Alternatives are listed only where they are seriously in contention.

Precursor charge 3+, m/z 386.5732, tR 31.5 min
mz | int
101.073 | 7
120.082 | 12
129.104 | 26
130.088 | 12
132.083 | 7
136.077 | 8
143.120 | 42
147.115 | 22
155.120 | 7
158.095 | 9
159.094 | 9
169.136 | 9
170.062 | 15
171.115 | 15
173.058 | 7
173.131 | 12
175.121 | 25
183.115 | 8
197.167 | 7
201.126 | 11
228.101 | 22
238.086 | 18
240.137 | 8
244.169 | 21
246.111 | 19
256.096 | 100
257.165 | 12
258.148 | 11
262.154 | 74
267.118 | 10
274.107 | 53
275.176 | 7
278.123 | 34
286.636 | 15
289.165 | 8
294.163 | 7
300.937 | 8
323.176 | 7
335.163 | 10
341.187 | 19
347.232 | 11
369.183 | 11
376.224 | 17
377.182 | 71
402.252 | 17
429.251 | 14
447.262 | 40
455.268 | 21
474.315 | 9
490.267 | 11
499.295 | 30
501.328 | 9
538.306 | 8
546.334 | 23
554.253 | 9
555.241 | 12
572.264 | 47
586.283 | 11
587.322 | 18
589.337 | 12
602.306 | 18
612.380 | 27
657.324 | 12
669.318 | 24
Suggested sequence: KQELLVATQK, probability 99%
Formula: C51H92N14O16
Theoretical neutral mass: 1156.6816 Da
Precursor mass error: +14.0 ppm
Share of listed intensity explained: 23%
Bonds covered: 7 of 9
Observed mass: 1156.698 Da
Residues whose order the peaks leave open: K1-Q2, E3-L4
Peak identities:
101.07 immonium Q
120.08 b2-H2O++
129.10 y1-H2O+
130.09 y1-NH3+
147.12 y1+
240.14 b2-NH3+
257.17 b2+
258.15 y2-NH3+
275.18 y2+
369.18 b3-NH3+
376.22 y3+
429.25 y4-H2O+
447.26 y4+
499.30 b4+
546.33 y5+
612.38 b5+

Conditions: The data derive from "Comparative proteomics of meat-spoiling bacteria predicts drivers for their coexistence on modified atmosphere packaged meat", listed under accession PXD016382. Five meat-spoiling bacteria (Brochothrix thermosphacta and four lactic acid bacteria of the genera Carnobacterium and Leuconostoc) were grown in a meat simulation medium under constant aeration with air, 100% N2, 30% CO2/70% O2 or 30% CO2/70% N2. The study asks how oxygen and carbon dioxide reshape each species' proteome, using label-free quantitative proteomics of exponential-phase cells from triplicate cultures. Sample details: material: bacterial cells; medium: meat simulation medium; time: exponential growth phase. Digest: trypsin. Acquisition details: instrument Q Exactive HF-X, fragmentation HCD.